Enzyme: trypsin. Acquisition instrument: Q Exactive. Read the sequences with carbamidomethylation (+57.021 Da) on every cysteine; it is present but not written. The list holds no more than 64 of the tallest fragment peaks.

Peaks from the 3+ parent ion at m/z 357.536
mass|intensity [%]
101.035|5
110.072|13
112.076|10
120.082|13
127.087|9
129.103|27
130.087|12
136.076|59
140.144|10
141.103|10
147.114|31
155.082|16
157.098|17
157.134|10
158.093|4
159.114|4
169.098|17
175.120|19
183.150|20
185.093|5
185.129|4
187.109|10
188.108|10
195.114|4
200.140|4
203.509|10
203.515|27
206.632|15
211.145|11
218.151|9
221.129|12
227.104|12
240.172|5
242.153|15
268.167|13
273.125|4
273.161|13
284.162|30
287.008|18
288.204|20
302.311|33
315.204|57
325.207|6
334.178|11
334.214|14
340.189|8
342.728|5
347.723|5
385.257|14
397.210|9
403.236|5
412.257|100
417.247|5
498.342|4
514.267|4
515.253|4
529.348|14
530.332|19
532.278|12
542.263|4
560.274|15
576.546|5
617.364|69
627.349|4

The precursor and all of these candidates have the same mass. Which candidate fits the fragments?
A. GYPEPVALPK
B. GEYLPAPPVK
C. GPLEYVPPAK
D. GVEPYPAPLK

C, GPLEYVPPAK. Matched b and y ions: 1 for A, 2 for B, 9 for C and 2 for D.

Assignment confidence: high
Fragment annotation:
y4: 412.26
Y immonium: 136.08
y3: 315.20
y1: 147.11
y1-H2O: 129.10
b2: 155.08
b5: 560.27
y4^2+: 206.63
b3: 268.17
a5: 532.28
y1-NH3: 130.09
b4: 397.21
y2: 218.15
a2: 127.09
internal-PLE: 340.19
a3: 240.17
y2-H2O: 200.14
b5-H2O: 542.26